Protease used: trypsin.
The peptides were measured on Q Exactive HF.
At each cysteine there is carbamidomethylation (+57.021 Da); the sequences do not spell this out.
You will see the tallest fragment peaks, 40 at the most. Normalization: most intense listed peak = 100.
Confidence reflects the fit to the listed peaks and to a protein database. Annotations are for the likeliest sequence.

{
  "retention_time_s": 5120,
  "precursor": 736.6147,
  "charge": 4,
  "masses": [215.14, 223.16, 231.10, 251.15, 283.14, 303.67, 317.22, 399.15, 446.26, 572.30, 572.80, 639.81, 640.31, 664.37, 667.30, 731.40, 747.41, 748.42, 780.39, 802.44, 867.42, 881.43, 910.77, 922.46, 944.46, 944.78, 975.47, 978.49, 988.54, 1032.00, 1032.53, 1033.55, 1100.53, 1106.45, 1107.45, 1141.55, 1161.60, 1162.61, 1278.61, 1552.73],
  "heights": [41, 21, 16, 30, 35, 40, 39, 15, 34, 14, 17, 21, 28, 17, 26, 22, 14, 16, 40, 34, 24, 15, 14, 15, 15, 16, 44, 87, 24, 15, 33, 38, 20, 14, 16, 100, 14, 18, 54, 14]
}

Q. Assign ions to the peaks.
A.
317.22	y_3 +GLK
446.26	y_4 +E
664.37	y_6 +AF
978.49	y_9 +GQE
1141.55	y_10 +Y
1278.61	y_11 +H
639.81	y_11^2
780.39	y_14^2 +PAL
867.42	y_16^2 +SS
975.47	y_18^2 +SE
1032.00	y_19^2 +I
1100.53	y_20^2 +H
215.14	b_2 +LT
881.43	b_8
1552.73	b_15
640.31	b_12-H2O^2
223.16	internal LH-CO
231.10	internal TE
251.15	internal LH

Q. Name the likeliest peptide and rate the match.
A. LTEDATLHISESSPALHYGQEAFEGLK
Estimated probability: 99%

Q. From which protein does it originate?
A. Branched-chain-amino-acid aminotransferase (IGS65_002285, A0AAX1K3V3), residues 35 to 61.

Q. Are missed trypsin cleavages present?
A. None were missed.

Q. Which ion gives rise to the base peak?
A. Identity of m/z 1141.55: y_10 - the last 10 residues (YGQEAFEGLK), charge 1+.